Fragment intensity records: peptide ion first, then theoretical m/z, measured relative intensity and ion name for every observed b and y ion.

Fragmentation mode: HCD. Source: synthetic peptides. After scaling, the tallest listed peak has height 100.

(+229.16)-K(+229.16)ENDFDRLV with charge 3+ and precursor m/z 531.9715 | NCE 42
118.086=9 [y_1]
231.170=13 [y_2]
294.218=10 [b_1^2]
358.739=18 [b_2^2]
387.271=47 [y_3]
415.760=13 [b_3^2]
473.274=100 [b_4^2]
502.298=5 [y_4]
546.808=11 [b_5^2]
604.322=75 [b_6^2]
649.367=34 [y_5]
764.394=5 [y_6]
878.437=8 [y_7]
1007.479=9 [y_8]
1207.636=4 [b_6]

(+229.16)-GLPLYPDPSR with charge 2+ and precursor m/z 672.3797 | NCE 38
175.119=15 [y_1]
262.151=1 [y_2]
287.192=15 [b_1]
359.204=100 [y_3]
400.276=28 [b_2]
497.328=2 [b_3]
571.283=2 [y_5]
610.413=10 [b_4]
773.476=6 [b_5]
944.484=4 [y_8]
985.556=8 [b_7]

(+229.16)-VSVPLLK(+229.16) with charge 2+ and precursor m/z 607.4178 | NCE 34
329.239=32 [b_1]
376.276=25 [y_1]
416.271=38 [b_2]
489.360=11 [y_2]
515.339=61 [b_3]
602.444=4 [y_3]
612.392=2 [b_4]
699.497=100 [y_4]
725.476=8 [b_5]
798.565=11 [y_5]
838.560=11 [b_6]
885.597=34 [y_6]